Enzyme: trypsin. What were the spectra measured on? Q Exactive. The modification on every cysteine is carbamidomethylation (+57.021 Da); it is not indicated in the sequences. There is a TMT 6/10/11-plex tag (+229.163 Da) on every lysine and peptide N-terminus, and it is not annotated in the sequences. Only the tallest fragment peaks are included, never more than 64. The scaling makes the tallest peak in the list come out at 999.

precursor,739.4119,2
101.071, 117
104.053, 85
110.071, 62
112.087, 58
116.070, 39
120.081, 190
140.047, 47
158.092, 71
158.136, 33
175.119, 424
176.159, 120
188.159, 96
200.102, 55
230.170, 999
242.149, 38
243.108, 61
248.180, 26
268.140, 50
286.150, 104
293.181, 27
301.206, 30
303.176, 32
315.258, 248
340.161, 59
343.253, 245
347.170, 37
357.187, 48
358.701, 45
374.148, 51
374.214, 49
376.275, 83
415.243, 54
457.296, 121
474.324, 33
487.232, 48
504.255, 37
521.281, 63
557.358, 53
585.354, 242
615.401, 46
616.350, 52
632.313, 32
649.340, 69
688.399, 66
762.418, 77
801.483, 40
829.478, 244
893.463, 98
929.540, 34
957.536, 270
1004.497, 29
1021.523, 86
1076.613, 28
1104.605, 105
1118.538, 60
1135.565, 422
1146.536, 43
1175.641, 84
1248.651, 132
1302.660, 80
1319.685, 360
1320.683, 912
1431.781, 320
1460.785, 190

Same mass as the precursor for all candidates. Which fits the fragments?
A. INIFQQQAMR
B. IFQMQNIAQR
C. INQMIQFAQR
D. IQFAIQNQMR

Option C, INQMIQFAQR. b and y ions with a match: 5 for A, 7 for B, 16 for C and 4 for D.

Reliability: 0.99
Peak assignments:
ion	m/z
intact tag	230.170
y1	175.119
y9	1135.565
b6	957.536
a1	315.258
b1	343.253
b5	829.478
b3	585.354
immonium F	120.081
b2	457.296
immonium Q	101.071
b7	1104.605
y2-NH3	286.150
y7	893.463
y8	1021.523
immonium M	104.053
b8	1175.641
y6	762.418
y1-NH3	158.092
y5	649.340
y4	521.281
NQ internal	243.108
y9-NH3	1118.538
immonium R-NH3	112.087
AQ internal	200.102
a3	557.358
NQM internal	374.148
y3	374.214
NQMI internal	487.232
y3-NH3	357.187
a5	801.483
IQ internal	242.149
QFA internal	347.170
y4-NH3	504.255
a6	929.540
y5-NH3	632.313
y2	303.176
y8-NH3	1004.497
a7	1076.613